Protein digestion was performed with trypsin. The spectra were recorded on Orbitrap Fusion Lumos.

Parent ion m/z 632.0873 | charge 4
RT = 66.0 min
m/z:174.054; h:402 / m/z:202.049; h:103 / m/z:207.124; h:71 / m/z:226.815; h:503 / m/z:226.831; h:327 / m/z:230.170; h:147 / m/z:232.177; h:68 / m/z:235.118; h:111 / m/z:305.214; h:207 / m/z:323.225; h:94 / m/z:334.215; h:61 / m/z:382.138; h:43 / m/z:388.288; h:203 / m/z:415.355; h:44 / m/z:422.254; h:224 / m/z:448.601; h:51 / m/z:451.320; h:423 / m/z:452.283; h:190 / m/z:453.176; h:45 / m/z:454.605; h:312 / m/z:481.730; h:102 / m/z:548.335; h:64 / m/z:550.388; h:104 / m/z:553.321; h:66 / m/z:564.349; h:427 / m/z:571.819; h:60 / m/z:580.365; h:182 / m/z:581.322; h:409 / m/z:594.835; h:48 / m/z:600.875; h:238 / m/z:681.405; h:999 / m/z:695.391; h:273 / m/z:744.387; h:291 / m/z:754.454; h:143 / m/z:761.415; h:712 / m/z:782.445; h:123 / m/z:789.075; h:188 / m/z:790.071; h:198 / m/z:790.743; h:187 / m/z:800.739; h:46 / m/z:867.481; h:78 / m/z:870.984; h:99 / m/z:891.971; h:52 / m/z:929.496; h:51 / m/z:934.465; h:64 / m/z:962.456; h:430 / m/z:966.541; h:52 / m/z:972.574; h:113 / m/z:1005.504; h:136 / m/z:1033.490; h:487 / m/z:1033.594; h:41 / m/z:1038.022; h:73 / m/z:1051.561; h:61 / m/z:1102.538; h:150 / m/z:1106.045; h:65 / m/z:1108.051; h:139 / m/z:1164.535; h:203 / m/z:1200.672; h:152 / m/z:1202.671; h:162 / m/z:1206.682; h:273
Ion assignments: 681.405: y6^2+; 1033.490: b5; 962.456: b4; 564.349: y4^2+; 451.320: y1; 581.322: b2; 454.605: y6^3+; 744.387: b3; 695.391: y3; 422.254: y5^3+; 305.214: cleaved tag; 1164.535: b6; 452.283: b1; 580.365: y2; 1005.504: a5; 782.445: y8^2+; 235.118: internal-PH; 207.124: internal-PH-CO; 548.335: internal-K[TMTpro]D; 934.465: a4; 453.176: internal-YW[Dioxidation]A; 382.138: internal-YW[Dioxidation]
Top candidate: [TMTpro]-FEYW[Dioxidation]AMPHK[TMTpro]DEK[TMTpro]
Est. probability: 90%
Modified residues: a TMTpro tag on the N-terminus, dioxidation on W4, a TMTpro tag on K9 and a TMTpro tag on K12
Formula: C98[13C]21H176N20[15N]6O31S
Calculated monoisotopic mass: 2524.3242 Da
Backbone bonds with an ion: 11 of 11
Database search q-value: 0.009
Precursor neutral mass: 2524.320 Da
Stretches of unproven order: none